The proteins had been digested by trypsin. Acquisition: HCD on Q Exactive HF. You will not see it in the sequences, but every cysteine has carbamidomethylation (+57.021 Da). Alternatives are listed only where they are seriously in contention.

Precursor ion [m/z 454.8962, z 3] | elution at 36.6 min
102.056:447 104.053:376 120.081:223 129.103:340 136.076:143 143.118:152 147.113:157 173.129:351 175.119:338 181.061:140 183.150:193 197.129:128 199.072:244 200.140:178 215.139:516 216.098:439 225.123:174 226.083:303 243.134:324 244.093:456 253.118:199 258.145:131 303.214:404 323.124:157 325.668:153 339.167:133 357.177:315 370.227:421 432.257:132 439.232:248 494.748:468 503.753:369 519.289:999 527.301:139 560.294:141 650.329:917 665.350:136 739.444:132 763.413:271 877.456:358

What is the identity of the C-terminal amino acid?
Arginine (R).

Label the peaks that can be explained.
175.119 y1 | 303.214 y2 | 432.257 y3 | 519.289 y4 | 650.329 y5 | 325.668 y5²⁺ | 763.413 y6 | 877.456 y7 | 439.232 y7²⁺ | 503.753 y8²⁺ | 560.294 y9²⁺ | 244.093 b2 | 357.177 b3 | 494.748 y8-H2O²⁺ | 226.083 b2-H2O | 339.167 b3-H2O | 216.098 a2 | 215.139 internal-EL-CO | 225.123 internal-EL-H2O | 243.134 internal-EL | 258.145 internal-EK | 102.056 imm. E | 104.053 imm. M

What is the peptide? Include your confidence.
NELENLMSEKR (confidence 99%)

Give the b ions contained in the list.
b2 and b3.